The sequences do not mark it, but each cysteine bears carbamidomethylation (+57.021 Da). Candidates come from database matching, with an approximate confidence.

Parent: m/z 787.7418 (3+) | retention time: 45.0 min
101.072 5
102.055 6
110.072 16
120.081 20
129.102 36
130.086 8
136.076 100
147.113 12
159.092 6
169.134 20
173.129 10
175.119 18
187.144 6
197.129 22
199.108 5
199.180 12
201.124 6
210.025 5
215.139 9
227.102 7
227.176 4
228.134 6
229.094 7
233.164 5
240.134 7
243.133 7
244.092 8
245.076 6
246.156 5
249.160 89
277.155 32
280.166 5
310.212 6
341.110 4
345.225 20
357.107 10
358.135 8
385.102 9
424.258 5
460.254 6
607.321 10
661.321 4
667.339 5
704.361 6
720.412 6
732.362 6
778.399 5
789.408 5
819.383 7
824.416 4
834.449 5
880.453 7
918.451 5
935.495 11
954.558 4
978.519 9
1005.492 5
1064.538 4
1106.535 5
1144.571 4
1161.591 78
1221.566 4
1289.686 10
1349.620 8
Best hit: YLEPVLNNEKPETNLFDVAR (prob. 0.99)
Modifications: none
Error: +1.0 ppm
Explained intensity: 70%
Bonds covered: 14 of 19
Source protein: Sperm-associated antigen 17 (SPAG17, Q6Q759)
Organism: Homo sapiens
Observed mass: 2360.204 Da
Labelled peaks:
y1 +R 175.12
y2 +A 246.16
y3 +V 345.23
y4 +D 460.25
y5 +F 607.32
y6 +L 720.41
y7 +N 834.45
y8 +T 935.50
y9 +E 1064.54
y10 +P 1161.59
y11 +K 1289.69
y15++ 880.45
y17++ +PV 978.52
b2 +YL 277.16
y10-NH3 1144.57
a2 249.16
internal-PV-CO 169.13
internal-PV 197.13
internal-EP-CO 199.11
internal-LE-CO 215.14
internal-EP 227.10
internal-LN 228.13
internal-NN 229.09
internal-LE 243.13
internal-NE 244.09
internal-PVL 310.21
internal-NNE 358.14
internal-PVLN 424.26
internal-PVLNNE 667.34
E immonium 102.06
F immonium 120.08
Y immonium 136.08

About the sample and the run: This sample is of Homo sapiens origin. Digested with trypsin. Fragmentation was done with HCD.